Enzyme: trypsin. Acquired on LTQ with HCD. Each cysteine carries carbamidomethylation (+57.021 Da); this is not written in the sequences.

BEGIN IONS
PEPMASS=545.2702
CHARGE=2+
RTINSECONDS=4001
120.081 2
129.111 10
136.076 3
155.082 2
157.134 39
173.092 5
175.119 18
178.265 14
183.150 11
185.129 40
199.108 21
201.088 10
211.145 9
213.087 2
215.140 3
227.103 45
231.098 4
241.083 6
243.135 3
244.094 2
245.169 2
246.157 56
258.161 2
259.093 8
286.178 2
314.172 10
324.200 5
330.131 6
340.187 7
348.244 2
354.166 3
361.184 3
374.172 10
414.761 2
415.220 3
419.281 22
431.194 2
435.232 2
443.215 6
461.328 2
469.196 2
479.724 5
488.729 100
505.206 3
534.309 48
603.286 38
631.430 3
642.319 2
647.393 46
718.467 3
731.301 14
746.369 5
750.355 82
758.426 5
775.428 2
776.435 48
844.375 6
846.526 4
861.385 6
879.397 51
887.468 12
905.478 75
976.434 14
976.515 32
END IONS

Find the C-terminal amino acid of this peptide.
R, that is, arginine.

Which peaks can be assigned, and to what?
{"175.119": "y1", "246.157": "y2", "361.184": "y3", "603.286": "y6", "750.355": "y7", "879.397": "y8", "488.729": "y9++", "211.145": "b2", "340.187": "b3", "861.385": "y8-H2O", "431.194": "y8-H2O++", "479.724": "y9-H2O++", "183.150": "a2", "199.108": "PE-CO internal", "227.103": "PE internal", "244.094": "QD internal", "374.172": "PEF internal", "120.081": "immonium F"}

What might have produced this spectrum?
{"IPEFGGQDAR": 0.99}

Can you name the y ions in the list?
y1, y2, y3, y6, y7, y8 and y9.

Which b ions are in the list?
b2 and b3.

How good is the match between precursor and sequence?
m/z calculated: 545.2698. Resulting error: +0.7 ppm.